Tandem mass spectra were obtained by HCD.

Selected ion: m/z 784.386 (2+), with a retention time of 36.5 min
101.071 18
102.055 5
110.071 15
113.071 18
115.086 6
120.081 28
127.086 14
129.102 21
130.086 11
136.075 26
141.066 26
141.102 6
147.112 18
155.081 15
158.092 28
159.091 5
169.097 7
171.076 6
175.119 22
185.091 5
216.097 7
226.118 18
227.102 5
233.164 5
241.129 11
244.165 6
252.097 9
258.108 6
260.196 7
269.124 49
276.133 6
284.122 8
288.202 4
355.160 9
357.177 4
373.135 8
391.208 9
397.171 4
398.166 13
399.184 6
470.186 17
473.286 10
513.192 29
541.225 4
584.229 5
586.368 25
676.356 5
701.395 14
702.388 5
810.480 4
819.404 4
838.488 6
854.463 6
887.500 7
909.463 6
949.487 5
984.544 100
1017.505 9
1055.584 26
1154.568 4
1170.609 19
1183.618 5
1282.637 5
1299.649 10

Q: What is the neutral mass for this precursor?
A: Take the m/z, subtract 1.00728, multiply what remains by 2, and you get 1566.757 Da.

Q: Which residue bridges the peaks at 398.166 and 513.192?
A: Between the peaks lies a gap of 115.026, matching aspartate (D), for which the residue mass is 115.027.

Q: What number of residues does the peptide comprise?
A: 14 amino acid residues.

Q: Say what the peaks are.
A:
m/z 101.071: imm Q
m/z 102.055: imm E
m/z 113.071: a1
m/z 141.066: b1
m/z 141.102: int(AP-CO)
m/z 158.092: y1-NH3
m/z 169.097: int(AP)
m/z 175.119: y1
m/z 185.091: int(PS)
m/z 241.129: a2
m/z 252.097: b2-NH3
m/z 258.108: int(QE)
m/z 269.124: b2
m/z 284.122: int(DAP)
m/z 288.202: y2
m/z 373.135: int(QED)
m/z 398.166: b3
m/z 399.184: int(PSVD)
m/z 473.286: y4
m/z 513.192: b4
m/z 584.229: b5
m/z 586.368: y5
m/z 701.395: y6
m/z 887.500: y8
m/z 984.544: y9
m/z 1055.584: y10
m/z 1170.609: y11
m/z 1282.637: y12-NH3
m/z 1299.649: y12

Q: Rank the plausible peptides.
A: [Carbamyl]-PQEDAPSVDIANIR (high, 99%)

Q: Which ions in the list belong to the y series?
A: y1, y2, y4, y5, y6, y8, y9, y10, y11 and y12.

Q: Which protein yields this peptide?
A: Transketolase (TKT, P29401), residues 289 to 302.